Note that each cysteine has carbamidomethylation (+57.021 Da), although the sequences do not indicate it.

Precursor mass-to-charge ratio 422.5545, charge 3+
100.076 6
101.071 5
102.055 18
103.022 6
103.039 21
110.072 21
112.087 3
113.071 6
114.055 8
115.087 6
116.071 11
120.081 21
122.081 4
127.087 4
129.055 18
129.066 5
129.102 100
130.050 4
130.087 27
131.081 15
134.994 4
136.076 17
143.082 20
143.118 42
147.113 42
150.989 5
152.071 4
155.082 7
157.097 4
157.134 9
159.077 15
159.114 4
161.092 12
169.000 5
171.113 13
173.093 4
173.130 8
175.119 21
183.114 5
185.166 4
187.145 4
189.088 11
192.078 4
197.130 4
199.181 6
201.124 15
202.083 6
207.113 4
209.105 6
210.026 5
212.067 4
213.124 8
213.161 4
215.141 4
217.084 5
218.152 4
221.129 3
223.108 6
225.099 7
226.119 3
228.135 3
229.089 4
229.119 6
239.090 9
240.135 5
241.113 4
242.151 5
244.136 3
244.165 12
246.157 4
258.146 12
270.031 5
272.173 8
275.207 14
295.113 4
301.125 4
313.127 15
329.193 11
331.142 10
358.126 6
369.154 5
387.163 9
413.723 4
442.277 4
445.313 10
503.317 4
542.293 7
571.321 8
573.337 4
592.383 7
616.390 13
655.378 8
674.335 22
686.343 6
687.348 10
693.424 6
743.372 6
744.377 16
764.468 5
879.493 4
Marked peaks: y1-H2O (129.102); y1 (147.113); y1-NH3 (130.087); immonium F (120.081); b2 (159.077); a2 (131.081); y2 (275.207); y4 (445.313); b4 (387.163); y5 (592.383); y6 (693.424); y7 (764.468); b4-H2O (369.154); y8 (879.493)
Possible identities:
  ASNNDATFGIKK | near certain
Elemental formula: C54H88N16O19
Calculated monoisotopic mass: 1264.6412 Da
Mass error: +0.4 ppm
Explained intensity: 29%
Backbone bonds with an ion: 8 of 11
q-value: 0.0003
Protein: Glucose-signaling factor 2 (GSF2, Q04697)
Observed mass: 1264.642 Da
Order not shown by the fragments: A1-S2, G9-I10

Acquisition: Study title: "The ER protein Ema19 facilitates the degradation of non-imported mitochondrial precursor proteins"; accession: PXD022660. Species in the dataset: Chlamydomonas reinhardtii and Saccharomyces cerevisiae. The sample: material: cell lysate; medium: full medium with 2% glucose; extract: GFP-Trap co-immunoprecipitation, on-bead tryptic digest. Proteins were proteolysed with trypsin. The instrument in this experiment was Q Exactive HF. Fragment m/z values are singly charged equivalents where a charge could be assigned, and as recorded otherwise.